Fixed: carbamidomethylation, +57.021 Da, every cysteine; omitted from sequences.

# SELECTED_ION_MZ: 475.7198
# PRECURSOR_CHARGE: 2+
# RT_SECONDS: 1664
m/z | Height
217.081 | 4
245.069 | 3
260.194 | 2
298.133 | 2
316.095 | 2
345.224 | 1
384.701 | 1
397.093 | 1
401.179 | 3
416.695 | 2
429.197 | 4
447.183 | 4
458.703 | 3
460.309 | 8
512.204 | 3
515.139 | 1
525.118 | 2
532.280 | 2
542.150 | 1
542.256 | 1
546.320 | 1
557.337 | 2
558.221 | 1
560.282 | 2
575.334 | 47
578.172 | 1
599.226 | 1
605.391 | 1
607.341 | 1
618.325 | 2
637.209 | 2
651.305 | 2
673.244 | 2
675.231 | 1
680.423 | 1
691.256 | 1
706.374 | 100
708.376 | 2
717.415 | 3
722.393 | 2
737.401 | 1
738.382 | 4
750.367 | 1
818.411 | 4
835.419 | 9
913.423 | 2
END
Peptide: DEMDSLLK [99%]
PTMs: none
Molecular formula: C39H67N9O16S
Calculated monoisotopic mass: 949.4426 Da
Error: -18.5 ppm
Precursor neutral mass: 949.425 Da
Fragment assignments:
260.194  y2
460.309  y4
575.334  y5
706.374  y6
835.419  y7
578.172  b5
691.256  b6
673.244  b6-H2O
217.081  a2

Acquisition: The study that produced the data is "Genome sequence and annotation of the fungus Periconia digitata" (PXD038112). The sample was sourced from Periconia digitata. The sample: strain: Y3 (CNCM I-4278); material: mycelium. Peptides were generated by digestion with trypsin. Instrument for these spectra: timsTOF Pro.